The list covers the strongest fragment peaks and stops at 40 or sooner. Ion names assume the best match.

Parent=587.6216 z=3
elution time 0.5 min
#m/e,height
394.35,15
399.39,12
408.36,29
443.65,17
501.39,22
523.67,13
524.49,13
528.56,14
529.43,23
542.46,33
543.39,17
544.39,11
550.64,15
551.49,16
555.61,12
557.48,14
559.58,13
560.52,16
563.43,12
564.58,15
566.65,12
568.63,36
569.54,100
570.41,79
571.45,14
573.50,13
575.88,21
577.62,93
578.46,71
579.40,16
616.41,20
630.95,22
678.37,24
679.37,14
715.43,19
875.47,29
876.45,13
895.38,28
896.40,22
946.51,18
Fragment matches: 501.39 [y5], 616.41 [y6], 715.43 [y7], 875.47 [y8], 946.51 [y9], 542.46 [y10++], 563.43 [b5], 678.37 [b6], 443.65 [b8++], 573.50 [b10++], 630.95 [b11++], 408.36 [b7++ or b4-H2O], 876.45 [y8 13C]
Possible sequences: {"RPTAHDHAC[Carbamidomethyl]VDAALAR": "90%"}
Modified residues: carbamidomethylation on C9
Monoisotopic mass: 1759.8536 Da
Precursor mass error: -6.0 ppm
Intensity explained: 27%
Cleavages seen: 7 of 15
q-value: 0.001
Residues whose order the peaks leave open: R1-H5, A12-R16

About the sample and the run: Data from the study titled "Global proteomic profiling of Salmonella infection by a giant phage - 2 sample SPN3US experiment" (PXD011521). Digestion of the proteins employed trypsin. The spectra were recorded on LTQ Orbitrap Velos. MS2 resolution: low (0.5 m/z tolerance).